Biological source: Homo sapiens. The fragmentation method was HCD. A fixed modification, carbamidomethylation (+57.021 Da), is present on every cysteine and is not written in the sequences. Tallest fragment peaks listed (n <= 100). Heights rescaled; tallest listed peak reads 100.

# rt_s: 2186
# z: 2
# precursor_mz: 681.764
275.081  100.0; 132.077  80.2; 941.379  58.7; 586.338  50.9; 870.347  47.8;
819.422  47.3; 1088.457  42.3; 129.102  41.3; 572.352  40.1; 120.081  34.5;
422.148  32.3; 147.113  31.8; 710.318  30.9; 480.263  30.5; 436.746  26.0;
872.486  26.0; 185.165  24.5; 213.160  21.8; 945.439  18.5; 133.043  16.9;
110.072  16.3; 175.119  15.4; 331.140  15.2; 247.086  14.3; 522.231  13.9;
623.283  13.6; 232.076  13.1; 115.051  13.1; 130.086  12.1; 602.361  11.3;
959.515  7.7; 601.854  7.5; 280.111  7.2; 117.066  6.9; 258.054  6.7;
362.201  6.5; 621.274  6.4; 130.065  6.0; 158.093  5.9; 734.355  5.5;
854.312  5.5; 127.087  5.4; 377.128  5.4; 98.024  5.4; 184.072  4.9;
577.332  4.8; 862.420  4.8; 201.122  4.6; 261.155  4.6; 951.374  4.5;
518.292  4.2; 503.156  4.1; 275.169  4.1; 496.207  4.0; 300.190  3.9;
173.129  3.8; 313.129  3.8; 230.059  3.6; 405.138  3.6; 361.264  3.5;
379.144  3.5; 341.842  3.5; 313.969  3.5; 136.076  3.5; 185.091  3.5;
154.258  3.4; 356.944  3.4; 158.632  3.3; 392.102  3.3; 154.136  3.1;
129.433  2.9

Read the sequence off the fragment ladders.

A neutral mass of 1361.513 Da follows from the precursor at m/z 681.764 with charge 2+.

The y-ion series, read from the C-terminus, with a start of 19.018 (water plus a proton):
y1 147.113: +128.095 = K
y3 362.201: +215.088 = a gap that may be N + T, or Q + S (this step gives no order)
y4 522.231: +160.030 = C(+57.02)
y5 623.283: +101.052 = T
y6 710.318: +87.035 = S
y7 870.347: +160.029 = C(+57.02)
y8 941.379: +71.032 = A
y9 1088.457: +147.078 = F
The whole peptide (MH+) lies 274.06 above the last y ion, matching a gap that may be C(+57.02) + N (this step gives no order)

We read the b series from the N-terminus, starting from a proton (1.007):
b2 275.081: +274.074 = a gap that may be C(+57.02) + N (this step gives no order)
b3 422.148: +147.067 = F

Partial sequence: [274.074]FACSTC[215.088]K.

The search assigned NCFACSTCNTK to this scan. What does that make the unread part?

274.074 Da is NC[+57.0215], whose residues add up to 274.074.
215.088 Da is NT, whose residues add up to 215.091.
The whole peptide comes to 1361.516 Da, against 1361.513 measured.

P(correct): 99%
Annotation: immonium F (120.081) | y1-H2O (129.102) | y1-NH3 (130.086) | immonium C(cam) (133.043) | y1 (147.113) | a2 (247.086) | b2-NH3 (258.054) | b2 (275.081) | y3 (362.201) | CFA internal (379.144) | b3 (422.148) | y4 (522.231) | y5 (623.283) | y6 (710.318) | y7 (870.347) | y8 (941.379) | y9 (1088.457)